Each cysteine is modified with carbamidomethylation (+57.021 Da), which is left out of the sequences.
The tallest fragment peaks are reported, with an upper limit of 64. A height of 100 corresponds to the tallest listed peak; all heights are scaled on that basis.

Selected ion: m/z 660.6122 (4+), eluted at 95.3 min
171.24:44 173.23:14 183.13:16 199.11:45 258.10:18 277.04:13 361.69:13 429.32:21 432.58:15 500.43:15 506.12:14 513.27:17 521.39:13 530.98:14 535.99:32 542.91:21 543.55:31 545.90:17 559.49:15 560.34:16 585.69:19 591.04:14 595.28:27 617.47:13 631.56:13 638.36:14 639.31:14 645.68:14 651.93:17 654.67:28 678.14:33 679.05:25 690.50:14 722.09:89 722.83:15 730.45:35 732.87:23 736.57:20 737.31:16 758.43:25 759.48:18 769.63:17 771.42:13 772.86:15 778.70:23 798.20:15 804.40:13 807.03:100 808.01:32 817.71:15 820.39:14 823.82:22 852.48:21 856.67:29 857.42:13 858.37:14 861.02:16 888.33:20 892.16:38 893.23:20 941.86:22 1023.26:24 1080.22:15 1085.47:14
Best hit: VVAPDLYVAVGISGAIQHLAGMKDSK (0.90)
PTMs: none | Error: +1.7 ppm | Backbone bonds with an ion: 9 of 25 | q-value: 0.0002 | Stretches of unproven order: A3-L6, G14-K26
Matched peaks:
171.24,a2
199.11,b2
595.28,b6 or y18 3+
678.14,y13 2+
722.09,y14 2+
730.45,a7
758.43,b7
778.70,y15 2+
807.03,y16 2+
856.67,y17 2+
857.42,b8
892.16,y18 2+
941.86,y19 2+
1023.26,y20 2+

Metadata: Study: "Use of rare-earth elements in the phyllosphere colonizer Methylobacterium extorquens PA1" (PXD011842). The biological material was derived from Methylorubrum extorquens PA1. Experimental condition: strain: PA1; material: bacterial cells. The protein sample was treated with trypsin for digestion. Fragmentation was carried out by HCD, with Orbitrap Fusion as the instrument. Fragment tolerance: 0.5 m/z.